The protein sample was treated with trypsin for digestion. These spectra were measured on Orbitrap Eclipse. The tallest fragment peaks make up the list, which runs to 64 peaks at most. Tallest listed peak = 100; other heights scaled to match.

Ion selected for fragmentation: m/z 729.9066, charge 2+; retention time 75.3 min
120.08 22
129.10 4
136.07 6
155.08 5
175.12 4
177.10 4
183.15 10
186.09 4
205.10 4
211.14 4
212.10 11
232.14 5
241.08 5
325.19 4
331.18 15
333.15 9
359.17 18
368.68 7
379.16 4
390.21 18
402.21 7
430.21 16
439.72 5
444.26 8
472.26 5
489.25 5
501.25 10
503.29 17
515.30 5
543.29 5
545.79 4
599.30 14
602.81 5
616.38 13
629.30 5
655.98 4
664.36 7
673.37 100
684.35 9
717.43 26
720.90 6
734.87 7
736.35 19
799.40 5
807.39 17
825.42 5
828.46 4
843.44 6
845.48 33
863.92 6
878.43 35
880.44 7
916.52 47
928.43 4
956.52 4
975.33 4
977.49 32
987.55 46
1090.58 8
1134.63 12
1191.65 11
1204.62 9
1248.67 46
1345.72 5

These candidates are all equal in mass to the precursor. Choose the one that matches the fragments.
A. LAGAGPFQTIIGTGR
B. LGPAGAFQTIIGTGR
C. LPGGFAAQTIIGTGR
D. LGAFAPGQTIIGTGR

C.

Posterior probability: 0.99
Identified fragments: 175.12 -> y1, 232.14 -> y2, 390.21 -> y4, 503.29 -> y5, 616.38 -> y6, 717.43 -> y7, 845.48 -> y8, 916.52 -> y9, 987.55 -> y10, 1134.63 -> y11, 1191.65 -> y12, 1248.67 -> y13, 1345.72 -> y14, 673.37 -> y14(2+), 211.14 -> b2, 325.19 -> b4, 472.26 -> b5, 543.29 -> b6, 843.44 -> b9, 956.52 -> b10, 828.46 -> y8-17, 664.36 -> y14-18(2+), 825.42 -> b9-18, 183.15 -> a2, 444.26 -> a5, 515.30 -> a6, 720.90 -> parent-18(2+), 155.08 -> int(PG), 212.10 -> int(PGG), 359.17 -> int(PGGF), 430.21 -> int(PGGFA), 501.25 -> int(PGGFAA), 120.08 -> F immonium
Likely also present: FGQEEETYNIVAAHGYFGR/3 at m/z 730.01, with 205.10 -> b2, 333.15 -> b3, 599.30 -> y5, 736.35 -> y6, 807.39 -> y7, 878.43 -> y8, 977.49 -> y9, 1090.58 -> y10, 1204.62 -> y11